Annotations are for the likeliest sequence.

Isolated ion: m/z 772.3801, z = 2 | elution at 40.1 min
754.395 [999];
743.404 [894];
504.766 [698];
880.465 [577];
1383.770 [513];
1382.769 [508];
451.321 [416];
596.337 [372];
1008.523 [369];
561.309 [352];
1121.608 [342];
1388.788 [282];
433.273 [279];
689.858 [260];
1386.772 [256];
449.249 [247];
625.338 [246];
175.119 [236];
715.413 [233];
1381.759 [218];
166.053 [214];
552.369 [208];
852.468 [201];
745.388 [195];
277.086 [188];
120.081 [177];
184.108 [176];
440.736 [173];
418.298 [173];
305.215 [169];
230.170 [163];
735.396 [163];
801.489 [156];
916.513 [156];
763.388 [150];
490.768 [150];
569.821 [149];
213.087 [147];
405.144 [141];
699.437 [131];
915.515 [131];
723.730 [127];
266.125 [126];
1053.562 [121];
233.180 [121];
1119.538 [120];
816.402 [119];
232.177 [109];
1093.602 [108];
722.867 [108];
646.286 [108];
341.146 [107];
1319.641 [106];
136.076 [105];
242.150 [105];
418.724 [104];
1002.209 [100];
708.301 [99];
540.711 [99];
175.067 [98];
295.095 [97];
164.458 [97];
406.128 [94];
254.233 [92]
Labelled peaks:
120.081  immonium F
136.076  immonium Y
166.053  y1
242.150  internal QL
266.125  internal HQ
277.086  y2-H2O
295.095  y2
305.215  whole tag
405.144  y3-H2O
406.128  y3-NH3
433.273  b1
440.736  b4++
504.766  b5++
561.309  b6++
596.337  b2
625.338  b7++
646.286  y5-H2O
689.858  b8++
715.413  a3
743.404  b3
852.468  a4
880.465  b4
1008.523  b5
1121.608  b6
Candidates: {"[TMTpro]-QYFHQLQEM[Oxidation]": "99%"}
Molecular formula: C63[13C]7H103N15[15N]2O20S | Calculated monoisotopic mass: 1542.7462 Da | Precursor error: -0.3 ppm | Explained intensity: 46% | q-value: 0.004 | From protein: Leucine-rich PPR motif-containing protein, mitochondrial (Lrpprc, Q6PB66) | Residues: 605-613 | Protein's organism: Mus musculus | Measured neutral mass: 1542.746 Da | Termini: one end was not made by the enzyme | Residues the ladder does not order: none

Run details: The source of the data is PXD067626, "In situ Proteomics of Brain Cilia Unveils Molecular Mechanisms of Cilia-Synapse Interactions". In terms of species, the sample is from Mus musculus. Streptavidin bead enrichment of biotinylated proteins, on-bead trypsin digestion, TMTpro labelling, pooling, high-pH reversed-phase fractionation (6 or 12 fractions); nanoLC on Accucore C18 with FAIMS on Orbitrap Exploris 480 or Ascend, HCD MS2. Digestion enzyme: trypsin. Fragmented by HCD.